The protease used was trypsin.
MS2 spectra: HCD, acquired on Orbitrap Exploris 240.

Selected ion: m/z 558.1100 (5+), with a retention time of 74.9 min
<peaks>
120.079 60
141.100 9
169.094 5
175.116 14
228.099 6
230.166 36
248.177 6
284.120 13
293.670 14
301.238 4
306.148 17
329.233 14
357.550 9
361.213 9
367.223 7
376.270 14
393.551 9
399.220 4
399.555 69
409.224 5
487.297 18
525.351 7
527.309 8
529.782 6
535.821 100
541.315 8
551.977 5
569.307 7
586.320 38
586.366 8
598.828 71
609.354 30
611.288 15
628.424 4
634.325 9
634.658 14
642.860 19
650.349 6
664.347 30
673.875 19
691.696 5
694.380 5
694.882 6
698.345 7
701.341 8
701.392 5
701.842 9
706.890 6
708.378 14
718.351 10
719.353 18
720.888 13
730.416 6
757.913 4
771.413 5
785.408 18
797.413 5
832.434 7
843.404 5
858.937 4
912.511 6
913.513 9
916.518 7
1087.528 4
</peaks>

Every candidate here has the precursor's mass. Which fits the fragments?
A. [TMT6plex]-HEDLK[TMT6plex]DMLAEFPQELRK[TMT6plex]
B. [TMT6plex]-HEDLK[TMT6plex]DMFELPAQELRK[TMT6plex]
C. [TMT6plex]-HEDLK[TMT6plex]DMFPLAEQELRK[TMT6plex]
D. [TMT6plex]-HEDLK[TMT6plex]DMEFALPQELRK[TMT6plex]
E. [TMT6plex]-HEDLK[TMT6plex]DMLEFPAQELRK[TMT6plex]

E, peptide [TMT6plex]-HEDLK[TMT6plex]DMLEFPAQELRK[TMT6plex]. For the b and y ions, the match counts are 13 for A, 14 for B, 11 for C, 11 for D and 18 for E.

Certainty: confident, 99%
Fragment assignments:
| m/z | ion |
|---|---|
| 120.079 | imm(F) |
| 141.100 | internal PA-28 |
| 169.094 | internal PA |
| 230.166 | intact tag |
| 306.148 | b3^2 |
| 357.550 | y7^3 |
| 361.213 | b5^3 |
| 367.223 | b1 |
| 376.270 | y1 |
| 399.555 | b6^3 |
| 487.297 | y6^2 |
| 527.309 | y7-17^2 |
| 535.821 | y7^2 |
| 541.315 | b5^2 |
| 569.307 | y12^3 |
| 586.366 | internal DLK[TMT6plex] |
| 598.828 | b6^2 |
| 609.354 | y8^2 |
| 611.288 | b3 |
| 628.424 | y3-17 |
| 664.347 | b7^2 |
| 673.875 | y9^2 |
| 701.392 | internal DLK[TMT6plex]D |
| 720.888 | b8^2 |
| 730.416 | y10^2 |
| 785.408 | b9^2 |
| 858.937 | b10^2 |